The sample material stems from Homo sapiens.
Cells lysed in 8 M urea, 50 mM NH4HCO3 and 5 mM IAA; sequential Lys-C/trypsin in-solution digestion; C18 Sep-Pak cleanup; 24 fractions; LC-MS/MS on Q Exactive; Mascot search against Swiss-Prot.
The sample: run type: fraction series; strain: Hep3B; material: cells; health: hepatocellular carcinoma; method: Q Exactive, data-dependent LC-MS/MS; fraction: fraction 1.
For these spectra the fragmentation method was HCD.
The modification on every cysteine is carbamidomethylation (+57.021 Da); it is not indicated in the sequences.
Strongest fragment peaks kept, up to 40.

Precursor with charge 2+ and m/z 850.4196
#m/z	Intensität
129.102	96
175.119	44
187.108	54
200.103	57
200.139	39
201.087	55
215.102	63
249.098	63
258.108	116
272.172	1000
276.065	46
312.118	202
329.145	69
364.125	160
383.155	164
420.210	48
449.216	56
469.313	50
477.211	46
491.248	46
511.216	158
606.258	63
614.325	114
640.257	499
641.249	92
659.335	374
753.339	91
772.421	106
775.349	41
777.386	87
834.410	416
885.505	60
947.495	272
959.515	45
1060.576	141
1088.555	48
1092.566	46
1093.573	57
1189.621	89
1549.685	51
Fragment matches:
- 175.12: y1+ +R
- 272.17: y2+ +P
- 614.33: y5+ +QVD
- 777.39: y6+ +Y
- 834.41: y7+ +G
- 947.50: y8+ +L
- 1060.58: y9+ +L
- 1189.62: y10+ +E
- 312.12: b3+ +(-17.03)-QAE
- 383.16: b4+ +A
- 511.22: b5+ +Q
- 640.26: b6+ +E
- 753.34: b7+ +L
- 187.11: int. VD-CO
- 200.10: int. AQ
- 201.09: int. AE
- 215.10: int. VD
- 258.11: int. QE
- 329.15: int. EAQ
Sequence: (-17.03)-QAEAQELLGYQVDPR (prob. 99%)
Mods: cyclisation to pyroglutamate on the N-terminus; Chemical formula: C74H114N20O26; Mass error: +2.0 ppm; Protein: Large ribosomal subunit protein mL64 (GADD45GIP1, Q8TAE8); Position in protein: 157-171; Organism: Homo sapiens; Measured neutral mass: 1698.825 Da; Order not fixed by the main ion series: Q1-E3, Q11-D13